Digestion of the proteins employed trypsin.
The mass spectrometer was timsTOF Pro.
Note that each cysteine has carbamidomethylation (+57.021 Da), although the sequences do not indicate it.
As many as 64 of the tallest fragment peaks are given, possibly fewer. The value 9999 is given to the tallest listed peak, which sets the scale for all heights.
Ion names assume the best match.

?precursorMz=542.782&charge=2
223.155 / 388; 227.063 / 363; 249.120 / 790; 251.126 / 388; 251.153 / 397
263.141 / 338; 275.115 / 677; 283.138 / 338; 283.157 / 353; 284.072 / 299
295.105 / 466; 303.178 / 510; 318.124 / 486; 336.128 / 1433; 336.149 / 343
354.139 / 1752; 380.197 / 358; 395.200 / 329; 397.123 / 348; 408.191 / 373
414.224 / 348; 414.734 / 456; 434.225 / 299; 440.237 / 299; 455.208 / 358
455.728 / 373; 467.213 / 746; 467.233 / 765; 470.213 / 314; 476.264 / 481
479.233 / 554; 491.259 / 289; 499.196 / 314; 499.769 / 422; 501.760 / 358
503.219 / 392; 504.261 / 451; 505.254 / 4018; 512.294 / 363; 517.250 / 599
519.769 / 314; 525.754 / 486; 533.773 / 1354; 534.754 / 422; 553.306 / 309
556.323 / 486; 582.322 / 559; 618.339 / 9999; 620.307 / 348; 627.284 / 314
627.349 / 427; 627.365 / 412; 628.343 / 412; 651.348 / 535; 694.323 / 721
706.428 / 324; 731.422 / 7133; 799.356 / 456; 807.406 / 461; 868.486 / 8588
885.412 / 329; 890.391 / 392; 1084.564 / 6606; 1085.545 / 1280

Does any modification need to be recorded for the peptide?
No.

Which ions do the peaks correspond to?
434.225 -> y3, 505.254 -> y4, 618.339 -> y5, 731.422 -> y6, 868.486 -> y7, 354.139 -> b3, 467.233 -> b4, 651.348 -> b6, 455.728 -> b8++, 318.124 -> y2-NH3, 336.128 -> b3-H2O, 533.773 -> precursor-H2O++, 1084.564 -> precursor, 223.155 -> internal HL-CO, 251.153 -> internal HL, 380.197 -> internal EHL

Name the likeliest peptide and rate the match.
1. SEHLLAVCR [99%]

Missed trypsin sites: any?
None present.

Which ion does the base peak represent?
Peak at m/z 618.339, assigned y5: the last 5 residues (LAVCR), charge 1+.

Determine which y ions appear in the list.
y3, y4, y5, y6 and y7.